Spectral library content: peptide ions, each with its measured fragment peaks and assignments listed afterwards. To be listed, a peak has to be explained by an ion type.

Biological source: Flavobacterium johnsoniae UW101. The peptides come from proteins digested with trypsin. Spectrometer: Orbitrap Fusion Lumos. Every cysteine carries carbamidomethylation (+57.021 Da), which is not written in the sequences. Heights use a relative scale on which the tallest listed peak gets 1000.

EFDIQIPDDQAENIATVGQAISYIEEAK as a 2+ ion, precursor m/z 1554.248
1479.759	432 y14
1408.723	313 y13
1307.676	229 y12
1208.608	1000 y11
1023.530	288 y9
952.493	233 y8
839.410	684 y7
752.378	216 y6
746.368	256 b6
656.249	295 PDDQAE internal
633.285	450 b5
616.263	105 b5-NH3
615.274	204 b5-H2O
589.316	247 y5
527.207	217 PDDQA internal
505.227	338 b4
504.243	119 FDIQ internal
487.216	270 b4-H2O
476.233	283 y4
458.223	111 y4-H2O
456.170	234 PDDQ internal
392.143	624 b3
374.133	527 b3-H2O
357.175	206 DIQ internal
347.191	104 y3
328.112	134 PDD internal
259.106	168 b2-H2O
243.133	103 IE internal
242.149	308 IQ internal
218.149	131 y2
201.122	181 y2-NH3
Reliability: very high

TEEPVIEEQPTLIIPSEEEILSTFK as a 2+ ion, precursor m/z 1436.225
1817.979	357 y16 isotope
1816.979	263 y16
1506.801	139 y13 isotope
1505.789	101 y13
1392.718	252 y12
1279.631	1000 y11
966.503	88 y8
798.384	280 b7
780.367	98 b7-H2O
708.425	91 y6
696.351	153 PVIEEQ internal
685.300	267 PSEEEI internal
669.344	191 b6
595.342	170 y5
572.216	188 PSEEE internal
568.294	206 PVIEE internal
556.258	224 b5
538.357	103 PTLII internal
500.232	101 IEEQ internal
482.259	178 y4
457.190	130 b4
443.175	105 PSEE internal
439.252	222 EPVI internal
425.273	128 PTLI internal
395.228	84 y3
360.138	218 b3
310.212	146 PVI internal
294.180	130 y2
259.091	91 EE internal
243.133	78 IE internal
231.096	192 b2
197.127	244 PV internal
169.132	186 PV-CO internal
Reliability: high

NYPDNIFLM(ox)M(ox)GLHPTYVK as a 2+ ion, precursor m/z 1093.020
1468.723	84 y12
1404.724	325 y12-CH4SO
1321.651	77 y11
1257.657	242 y11-CH4SO
1144.574	226 y10-CH4SO
1061.535	110 y9
997.539	161 y9-CH4SO
914.502	171 y8
744.400	191 y6
726.390	116 y6-H2O
607.342	832 y5
589.331	87 y5-H2O
587.279	126 PDNIF internal
510.290	105 y4
461.238	101 PTYV internal
440.212	367 PDNI internal
409.242	119 y3
362.169	158 PTY internal
344.158	178 PTY-H2O internal
327.128	1000 PDN internal
278.112	77 b2
250.117	708 a2
246.180	103 y2
Reliability: very high

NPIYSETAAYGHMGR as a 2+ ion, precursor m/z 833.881
1455.659	138 y13
1342.575	1000 y12
1324.565	108 y12-H2O
1179.513	887 y11
1162.497	87 y11-NH3
1161.502	83 y11-H2O
1092.482	268 y10
1074.469	49 y10-H2O
963.441	432 y9
946.420	39 y9-NH3
862.393	309 y8
791.357	276 y7
720.321	193 y6
557.258	191 y5
540.234	56 y5-NH3
500.236	62 y4
488.248	56 b4
471.221	57 b4-NH3
374.205	49 PIY internal
363.179	61 y3
326.126	45 GHM internal
325.185	547 b3
308.159	521 b3-NH3
307.175	172 b3-H2O
232.139	63 y2
212.102	199 b2
211.143	106 PI internal
195.075	91 b2-NH3
184.107	85 a2
183.148	172 PI-CO internal
175.118	47 y1
Reliability: very high

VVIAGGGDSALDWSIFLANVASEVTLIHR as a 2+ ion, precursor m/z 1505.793
1956.051	294 y17
1769.977	503 y16
1682.947	324 y15
1569.863	995 y14
1422.796	557 y13
1309.713	1000 y12
1238.676	731 y11
1124.636	285 y10
1055.531	167 b12
1025.568	820 y9
954.531	462 y8
867.499	162 y7
827.421	197 b10
809.411	149 b10-H2O
756.383	103 b9
738.458	300 y6
651.343	203 b8-H2O
639.390	343 y5
538.344	150 y4
425.260	312 y3
312.227	217 b3
312.177	421 y2
199.143	319 b2
175.118	283 y1
171.148	155 a2
Reliability: very high